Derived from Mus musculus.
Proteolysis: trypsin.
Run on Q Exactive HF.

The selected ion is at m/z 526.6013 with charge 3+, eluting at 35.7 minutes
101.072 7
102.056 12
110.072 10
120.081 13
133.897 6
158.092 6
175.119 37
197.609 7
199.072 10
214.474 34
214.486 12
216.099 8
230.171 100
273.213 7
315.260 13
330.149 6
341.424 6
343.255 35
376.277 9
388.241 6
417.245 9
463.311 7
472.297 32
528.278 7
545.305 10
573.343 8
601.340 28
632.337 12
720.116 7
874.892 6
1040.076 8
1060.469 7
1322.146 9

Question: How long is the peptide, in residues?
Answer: Its length is 11 residues.

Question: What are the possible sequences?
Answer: [TMT6plex]-LEETDESQLER
Confidence: firm

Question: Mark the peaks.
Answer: 175.119 = y1, 417.245 = y3, 545.305 = y4, 632.337 = y5, 343.255 = b1, 472.297 = b2, 601.340 = b3, 158.092 = y1-17, 528.278 = y4-17, 315.260 = a1, 573.343 = a3, 216.099 = int SQ, 101.072 = Q immonium, 102.056 = E immonium, 230.171 = cleaved tag

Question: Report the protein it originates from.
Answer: Titin (Ttn, A2ASS6), residues 1449 to 1459.